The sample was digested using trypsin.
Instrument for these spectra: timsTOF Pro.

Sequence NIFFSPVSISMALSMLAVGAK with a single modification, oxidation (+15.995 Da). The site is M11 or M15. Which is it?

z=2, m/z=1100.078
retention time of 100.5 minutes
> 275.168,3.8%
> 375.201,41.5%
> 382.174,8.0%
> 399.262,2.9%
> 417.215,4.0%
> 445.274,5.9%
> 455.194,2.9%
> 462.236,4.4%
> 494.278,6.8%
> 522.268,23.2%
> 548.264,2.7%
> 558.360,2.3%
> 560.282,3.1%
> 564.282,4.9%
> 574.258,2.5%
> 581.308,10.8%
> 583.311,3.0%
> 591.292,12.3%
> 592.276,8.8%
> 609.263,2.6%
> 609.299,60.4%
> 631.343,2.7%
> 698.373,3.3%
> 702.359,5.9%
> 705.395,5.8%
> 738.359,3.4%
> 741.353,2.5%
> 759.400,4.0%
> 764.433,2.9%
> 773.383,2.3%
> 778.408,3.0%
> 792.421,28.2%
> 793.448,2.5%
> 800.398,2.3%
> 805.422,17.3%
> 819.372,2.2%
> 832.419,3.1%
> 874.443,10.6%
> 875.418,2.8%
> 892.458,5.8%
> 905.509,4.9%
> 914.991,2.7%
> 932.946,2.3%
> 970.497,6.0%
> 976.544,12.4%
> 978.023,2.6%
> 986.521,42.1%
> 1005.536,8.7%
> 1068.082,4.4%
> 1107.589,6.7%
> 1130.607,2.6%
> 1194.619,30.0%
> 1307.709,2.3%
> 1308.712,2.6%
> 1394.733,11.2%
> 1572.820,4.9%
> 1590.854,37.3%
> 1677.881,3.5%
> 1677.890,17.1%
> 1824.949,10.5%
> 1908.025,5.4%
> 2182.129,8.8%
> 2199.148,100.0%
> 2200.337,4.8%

So it is M15: NIFFSPVSISMALSM[+15.9949]LAVGAK. The ion evidence from y7 at 705.395, y8 at 792.421 and y10 at 976.544 matches a modified M15 and not a modification on M11.

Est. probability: 0.99
Assignments: y3 = 275.168, b3 = 375.201, int FFS = 382.174, y5 = 445.274, a4 = 494.278, b4 = 522.268, y6 = 558.360, a5 = 581.308, b5-18 = 591.292, b5-17 = 592.276, b5 = 609.299, y7 = 705.395, y8 = 792.421, b7 = 805.422, b8-18 = 874.443, b8-17 = 875.418, b8 = 892.458, y9 = 905.509, y10 = 976.544, y19^2 = 986.521, b9 = 1005.536, precursor-64^2 = 1068.082, y11 = 1107.589, y12 = 1194.619, y13 = 1307.709, y13 iso1 = 1308.712, y14 = 1394.733, y16 = 1590.854, y17 = 1677.890, y18 = 1824.949, y19-64 = 1908.025, precursor = 2199.148